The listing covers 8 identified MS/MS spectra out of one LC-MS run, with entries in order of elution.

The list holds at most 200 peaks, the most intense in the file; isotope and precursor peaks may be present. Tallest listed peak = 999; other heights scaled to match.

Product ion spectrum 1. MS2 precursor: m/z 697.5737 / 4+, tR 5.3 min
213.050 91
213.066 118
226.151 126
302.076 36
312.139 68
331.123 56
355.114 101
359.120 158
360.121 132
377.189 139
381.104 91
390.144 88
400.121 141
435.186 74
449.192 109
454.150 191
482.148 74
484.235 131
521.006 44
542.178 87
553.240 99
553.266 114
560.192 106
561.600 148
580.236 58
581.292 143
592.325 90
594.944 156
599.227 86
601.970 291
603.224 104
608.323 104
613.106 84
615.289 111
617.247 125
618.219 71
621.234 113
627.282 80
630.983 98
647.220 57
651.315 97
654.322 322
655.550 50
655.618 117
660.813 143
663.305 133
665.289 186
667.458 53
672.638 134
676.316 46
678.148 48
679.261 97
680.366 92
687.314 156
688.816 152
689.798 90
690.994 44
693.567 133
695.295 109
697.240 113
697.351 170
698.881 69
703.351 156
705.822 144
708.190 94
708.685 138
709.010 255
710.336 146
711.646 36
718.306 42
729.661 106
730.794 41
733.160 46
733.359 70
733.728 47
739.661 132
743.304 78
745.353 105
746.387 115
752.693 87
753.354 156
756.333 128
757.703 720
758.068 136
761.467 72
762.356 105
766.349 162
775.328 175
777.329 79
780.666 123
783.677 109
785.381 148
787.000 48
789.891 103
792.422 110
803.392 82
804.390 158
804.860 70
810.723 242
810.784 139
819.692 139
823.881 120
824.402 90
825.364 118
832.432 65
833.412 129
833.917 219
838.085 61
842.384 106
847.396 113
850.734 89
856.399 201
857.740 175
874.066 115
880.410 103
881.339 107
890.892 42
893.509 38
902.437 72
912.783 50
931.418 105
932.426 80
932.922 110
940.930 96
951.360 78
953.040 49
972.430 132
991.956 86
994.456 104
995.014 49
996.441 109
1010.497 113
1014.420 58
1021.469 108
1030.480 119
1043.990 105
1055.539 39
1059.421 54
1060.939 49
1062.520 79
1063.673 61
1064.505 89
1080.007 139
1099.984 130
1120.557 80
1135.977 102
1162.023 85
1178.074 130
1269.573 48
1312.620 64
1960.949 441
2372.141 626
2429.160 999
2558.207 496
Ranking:
1. DNEGTFYASHSSSSGGGPRPSASHVAPK (confidence 90%)
Neutral mass: 2786.266 Da
Ions assigned: 213.050 -> b(2)-NH3 | 331.123 -> a(3) | 359.120 -> b(3) | 435.186 -> EGTF internal | 647.220 -> b(6)-NH3 | 654.322 -> y(21) 3+ | 708.685 -> y(22) 3+ | 746.387 -> y(16) 2+ | 757.703 -> y(23) 3+ | 789.891 -> y(17) 2+ | 824.402 -> y(18)-H2O 2+ | 833.412 -> y(18) 2+ | 833.917 -> y(18) 2+ iso1 | 881.339 -> b(8)-NH3 | 996.441 -> b(20) 2+ | 1062.520 -> y(22) 2+ | 1178.074 -> y(24)-NH3 2+ | 1960.949 -> y(21) | 2372.141 -> y(24) | 2429.160 -> y(25) | 2558.207 -> y(26)

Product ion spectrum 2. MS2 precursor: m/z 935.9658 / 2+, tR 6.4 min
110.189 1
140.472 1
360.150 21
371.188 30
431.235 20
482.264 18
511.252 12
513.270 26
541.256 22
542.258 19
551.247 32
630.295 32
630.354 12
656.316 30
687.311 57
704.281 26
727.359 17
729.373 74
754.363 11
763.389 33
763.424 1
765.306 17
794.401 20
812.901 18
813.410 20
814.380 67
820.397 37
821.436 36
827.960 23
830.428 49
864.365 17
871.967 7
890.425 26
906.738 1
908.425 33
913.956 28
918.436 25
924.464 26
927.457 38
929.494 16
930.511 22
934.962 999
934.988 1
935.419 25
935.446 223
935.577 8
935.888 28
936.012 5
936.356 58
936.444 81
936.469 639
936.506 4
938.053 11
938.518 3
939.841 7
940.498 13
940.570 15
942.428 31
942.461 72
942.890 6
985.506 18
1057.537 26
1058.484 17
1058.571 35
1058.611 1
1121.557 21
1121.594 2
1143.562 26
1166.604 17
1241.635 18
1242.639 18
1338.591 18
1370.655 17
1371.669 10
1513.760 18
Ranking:
1. TEKAAEVTVQSSGTFSTK (confidence 90%)
Neutral mass: 1869.917 Da
Ions assigned: 360.150 -> QSSG internal | 482.264 -> y(4) | 630.295 -> b(6) | 727.359 -> y(7) | 729.373 -> b(7) | 813.410 -> b(8)-NH3 | 814.380 -> y(8) | 830.428 -> b(8) | 927.457 -> prec-NH3 2+ | 929.494 -> b(9) | 942.461 -> y(9) | 1057.537 -> b(10) | 1241.635 -> y(12) | 1242.639 -> y(12) iso1 | 1370.655 -> y(13) | 1371.669 -> y(13) iso1

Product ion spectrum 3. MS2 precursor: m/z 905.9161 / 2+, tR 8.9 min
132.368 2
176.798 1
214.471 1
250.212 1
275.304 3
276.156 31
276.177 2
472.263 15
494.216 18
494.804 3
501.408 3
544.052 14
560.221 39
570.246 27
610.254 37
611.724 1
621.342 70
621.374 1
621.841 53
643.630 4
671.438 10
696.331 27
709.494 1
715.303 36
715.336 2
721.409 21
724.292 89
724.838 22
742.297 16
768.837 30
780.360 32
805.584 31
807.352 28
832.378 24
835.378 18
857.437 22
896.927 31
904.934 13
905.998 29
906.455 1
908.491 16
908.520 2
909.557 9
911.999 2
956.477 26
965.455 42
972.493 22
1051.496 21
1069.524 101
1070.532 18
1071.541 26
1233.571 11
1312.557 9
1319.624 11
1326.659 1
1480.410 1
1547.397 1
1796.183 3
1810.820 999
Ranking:
1. FSEGASYPDHTFPVEK (confidence 90%)
Neutral mass: 1809.818 Da
Ions assigned: 276.156 -> y(2) | 715.336 -> y(13)-H2O 2+ | 724.292 -> b(7)-H2O | 742.297 -> b(7) | 780.360 -> y(14)-NH3 2+ | 832.378 -> y(15) 2+ | 857.437 -> y(7) | 896.927 -> prec-H2O 2+ | 972.493 -> y(8) | 1051.496 -> y(9)-H2O | 1069.524 -> y(9) | 1070.532 -> y(9) iso1 | 1319.624 -> y(11) | 1810.820 -> prec

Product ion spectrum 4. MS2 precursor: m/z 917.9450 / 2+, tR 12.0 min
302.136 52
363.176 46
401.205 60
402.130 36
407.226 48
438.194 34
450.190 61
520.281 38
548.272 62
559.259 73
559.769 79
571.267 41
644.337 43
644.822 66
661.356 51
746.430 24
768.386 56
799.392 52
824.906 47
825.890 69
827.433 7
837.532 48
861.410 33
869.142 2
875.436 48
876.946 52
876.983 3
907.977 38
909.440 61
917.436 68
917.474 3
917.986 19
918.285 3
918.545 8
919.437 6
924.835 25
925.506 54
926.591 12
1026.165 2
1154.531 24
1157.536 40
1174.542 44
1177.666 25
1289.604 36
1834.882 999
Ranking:
1. SVDVFLGHTDVEEM[Oxidation]IK (confidence 90%)
Neutral mass: 1833.875 Da
Ions assigned: 302.136 -> b(3) | 401.205 -> b(4) | 407.226 -> y(3) | 548.272 -> b(5) | 559.259 -> y(9) 2+ | 661.356 -> b(6) | 824.906 -> y(14) 2+ | 861.410 -> y(7)-H2O | 909.440 -> prec-NH3 2+ | 1157.536 -> y(10)-NH3 | 1174.542 -> y(10) | 1834.882 -> prec

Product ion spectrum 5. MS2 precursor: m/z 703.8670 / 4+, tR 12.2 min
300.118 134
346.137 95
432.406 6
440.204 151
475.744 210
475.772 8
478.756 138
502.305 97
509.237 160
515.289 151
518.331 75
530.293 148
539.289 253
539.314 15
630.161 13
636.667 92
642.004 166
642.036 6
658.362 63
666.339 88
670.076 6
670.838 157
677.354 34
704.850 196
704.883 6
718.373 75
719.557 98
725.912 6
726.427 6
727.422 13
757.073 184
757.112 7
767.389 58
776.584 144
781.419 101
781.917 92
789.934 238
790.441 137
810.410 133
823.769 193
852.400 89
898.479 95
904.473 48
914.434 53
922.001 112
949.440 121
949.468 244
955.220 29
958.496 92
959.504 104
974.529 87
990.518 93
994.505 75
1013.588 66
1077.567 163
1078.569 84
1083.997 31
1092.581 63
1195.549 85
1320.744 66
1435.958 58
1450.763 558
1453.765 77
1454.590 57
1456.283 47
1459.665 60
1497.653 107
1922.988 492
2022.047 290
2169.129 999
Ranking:
1. NTESIVFVQTDKPIYKPSQSVEFR (confidence 90%)
Neutral mass: 2811.439 Da
Ions assigned: 539.289 -> y(9) 2+ | 677.354 -> y(11) 2+ | 781.419 -> y(13)-NH3 2+ | 781.917 -> y(13)-NH3 2+ iso1 | 789.934 -> y(13) 2+ | 790.441 -> y(13) 2+ iso1 | 949.468 -> y(8) | 1077.567 -> y(9) | 1078.569 -> y(9) iso1 | 1450.763 -> y(12) | 1922.988 -> y(16) | 2022.047 -> y(17) | 2169.129 -> y(18)

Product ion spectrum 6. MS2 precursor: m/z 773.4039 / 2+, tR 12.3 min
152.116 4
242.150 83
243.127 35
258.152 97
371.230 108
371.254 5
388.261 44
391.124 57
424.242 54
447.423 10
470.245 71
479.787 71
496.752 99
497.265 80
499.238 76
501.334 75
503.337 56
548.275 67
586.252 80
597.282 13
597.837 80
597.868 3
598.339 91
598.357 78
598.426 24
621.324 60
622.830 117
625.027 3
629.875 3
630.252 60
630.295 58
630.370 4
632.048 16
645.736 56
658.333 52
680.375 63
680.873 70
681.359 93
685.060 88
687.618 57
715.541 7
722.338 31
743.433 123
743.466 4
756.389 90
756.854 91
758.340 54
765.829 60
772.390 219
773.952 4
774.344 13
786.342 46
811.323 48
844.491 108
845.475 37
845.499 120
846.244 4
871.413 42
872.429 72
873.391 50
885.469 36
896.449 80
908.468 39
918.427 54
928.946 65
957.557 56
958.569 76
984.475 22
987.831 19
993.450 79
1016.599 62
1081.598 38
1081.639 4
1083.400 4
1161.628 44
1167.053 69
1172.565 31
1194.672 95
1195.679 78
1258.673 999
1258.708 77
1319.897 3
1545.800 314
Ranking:
1. WTPGM[Oxidation]LTNQIIQK (confidence 99%)
Neutral mass: 1544.793 Da
Ions assigned: 371.230 -> y(3)-NH3 | 388.261 -> y(3) | 501.334 -> y(4) | 621.324 -> y(11)-NH3 2+ | 680.375 -> y(12) 2+ | 680.873 -> y(12) 2+ iso1 | 743.433 -> y(6) | 844.491 -> y(7) | 957.557 -> y(8) | 1161.628 -> y(10) | 1194.672 -> y(11)-CH4SO | 1195.679 -> y(11)-CH4SO iso1 | 1258.673 -> y(11) | 1545.800 -> prec

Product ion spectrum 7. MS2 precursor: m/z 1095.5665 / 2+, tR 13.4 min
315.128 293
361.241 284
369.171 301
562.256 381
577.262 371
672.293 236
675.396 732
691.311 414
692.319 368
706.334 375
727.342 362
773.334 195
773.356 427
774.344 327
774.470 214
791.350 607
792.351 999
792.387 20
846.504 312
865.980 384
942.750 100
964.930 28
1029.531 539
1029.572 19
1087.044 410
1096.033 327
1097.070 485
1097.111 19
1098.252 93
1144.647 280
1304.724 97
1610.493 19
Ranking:
1. DVVM[Oxidation]TQTPASVEAAVGGTVTIK (confidence 90%)
Neutral mass: 2189.118 Da
Ions assigned: 361.241 -> y(3) | 562.256 -> b(5) | 672.293 -> b(6)-H2O | 675.396 -> y(7) | 773.334 -> b(7)-H2O | 774.470 -> y(8) | 791.350 -> b(7) | 1029.531 -> y(21)-NH3 2+ | 1087.044 -> prec-NH3 2+ | 1144.647 -> y(12)

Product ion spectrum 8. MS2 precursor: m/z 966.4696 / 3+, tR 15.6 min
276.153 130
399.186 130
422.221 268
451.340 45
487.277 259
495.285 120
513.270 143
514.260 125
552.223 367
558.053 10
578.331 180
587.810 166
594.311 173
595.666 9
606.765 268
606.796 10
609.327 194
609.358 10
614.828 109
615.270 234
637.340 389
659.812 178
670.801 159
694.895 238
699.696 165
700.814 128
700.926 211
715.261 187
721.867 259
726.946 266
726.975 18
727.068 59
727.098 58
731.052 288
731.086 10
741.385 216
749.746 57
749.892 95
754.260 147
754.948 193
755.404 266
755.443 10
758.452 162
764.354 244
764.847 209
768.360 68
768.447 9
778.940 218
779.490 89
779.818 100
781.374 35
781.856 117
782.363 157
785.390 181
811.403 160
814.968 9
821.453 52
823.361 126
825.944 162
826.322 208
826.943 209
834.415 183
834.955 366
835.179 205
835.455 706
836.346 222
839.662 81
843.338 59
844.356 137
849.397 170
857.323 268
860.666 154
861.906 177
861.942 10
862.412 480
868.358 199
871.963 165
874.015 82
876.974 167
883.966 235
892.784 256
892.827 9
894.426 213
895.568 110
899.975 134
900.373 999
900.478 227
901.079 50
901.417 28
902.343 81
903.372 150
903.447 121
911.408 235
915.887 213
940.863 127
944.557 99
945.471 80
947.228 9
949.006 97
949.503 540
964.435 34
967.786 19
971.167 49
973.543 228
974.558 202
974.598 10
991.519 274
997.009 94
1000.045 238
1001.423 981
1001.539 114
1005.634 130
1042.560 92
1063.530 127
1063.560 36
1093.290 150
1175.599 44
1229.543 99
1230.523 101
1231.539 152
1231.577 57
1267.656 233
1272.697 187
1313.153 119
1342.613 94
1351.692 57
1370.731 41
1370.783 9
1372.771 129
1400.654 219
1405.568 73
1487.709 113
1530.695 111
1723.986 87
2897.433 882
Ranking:
1. NIHGPLNLISDPVQGIEVTGQYEM[Oxidation]EK (confidence 90%)
Neutral mass: 2896.387 Da
Ions assigned: 276.153 -> y(2) | 399.186 -> SDPV internal | 422.221 -> b(4) | 552.223 -> y(4) | 587.810 -> b(11) 2+ | 606.765 -> y(10)-NH3 2+ | 615.270 -> y(10) 2+ | 741.385 -> b(14)-NH3 2+ | 749.892 -> b(14) 2+ | 764.354 -> y(13) 2+ | 825.944 -> b(16)-H2O 2+ | 826.322 -> y(6)-NH3 | 834.955 -> b(16) 2+ | 835.455 -> b(16) 2+ iso1 | 843.338 -> y(6) | 862.412 -> y(15) 2+ | 900.373 -> y(7) | 911.408 -> y(16)-NH3 2+ | 949.006 -> b(18) 2+ | 1001.423 -> y(8) | 1042.560 -> b(10)-NH3 | 1229.543 -> y(10) | 1342.613 -> y(11) | 1370.731 -> b(13) | 2897.433 -> prec

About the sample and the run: Enzyme: trypsin.